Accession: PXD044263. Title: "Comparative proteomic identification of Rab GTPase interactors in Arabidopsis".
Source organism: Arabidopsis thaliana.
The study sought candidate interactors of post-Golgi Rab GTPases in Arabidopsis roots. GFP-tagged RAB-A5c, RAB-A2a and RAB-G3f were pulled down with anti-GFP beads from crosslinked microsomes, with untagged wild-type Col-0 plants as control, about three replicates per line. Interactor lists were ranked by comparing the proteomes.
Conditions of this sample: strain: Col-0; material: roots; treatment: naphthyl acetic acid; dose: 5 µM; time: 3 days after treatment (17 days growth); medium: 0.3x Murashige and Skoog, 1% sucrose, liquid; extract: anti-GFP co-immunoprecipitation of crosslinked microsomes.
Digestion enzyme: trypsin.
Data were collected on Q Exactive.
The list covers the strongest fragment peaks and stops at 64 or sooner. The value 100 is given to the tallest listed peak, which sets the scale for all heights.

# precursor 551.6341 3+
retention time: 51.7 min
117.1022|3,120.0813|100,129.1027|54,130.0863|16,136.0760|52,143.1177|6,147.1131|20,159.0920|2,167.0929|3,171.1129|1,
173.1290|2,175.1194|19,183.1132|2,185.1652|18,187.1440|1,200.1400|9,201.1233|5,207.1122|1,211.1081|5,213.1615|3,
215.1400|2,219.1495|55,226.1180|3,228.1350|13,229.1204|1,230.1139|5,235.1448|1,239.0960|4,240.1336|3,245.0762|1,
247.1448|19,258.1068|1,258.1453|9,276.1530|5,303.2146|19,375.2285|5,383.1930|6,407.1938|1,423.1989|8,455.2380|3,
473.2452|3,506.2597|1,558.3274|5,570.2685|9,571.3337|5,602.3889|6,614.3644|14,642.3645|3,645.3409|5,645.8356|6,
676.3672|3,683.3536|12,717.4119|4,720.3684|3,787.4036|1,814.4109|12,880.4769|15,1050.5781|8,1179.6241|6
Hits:
- VFVQEGIYDKVVEK, 99%
PTMs: none; Formula: C77H121N17O23; Monoisotopic mass: 1651.8821 Da; Measured neutral mass: 1651.880 Da
What each peak is: imm F 120.0813, y1-H2O 129.1027, y1-NH3 130.0863, imm Y 136.0760, int. GI-CO 143.1177, y1 147.1131, int. GI 171.1129, int. VQ-CO 200.1400, int. VE-CO 201.1233, int. VE-H2O 211.1081, a2 219.1495, int. VQ 228.1350, int. VE 229.1204, int. QE-CO 230.1139, b2 247.1448, int. QE 258.1068, y2-H2O 258.1453, y2 276.1530, y3 375.2285, int. YDK 407.1938, int. YDKV 506.2597, y5 602.3889, y11-H2O^2 645.3409, y11-NH3^2 645.8356, y6 717.4119, y7 880.4769, y9 1050.5781, b10 1179.6241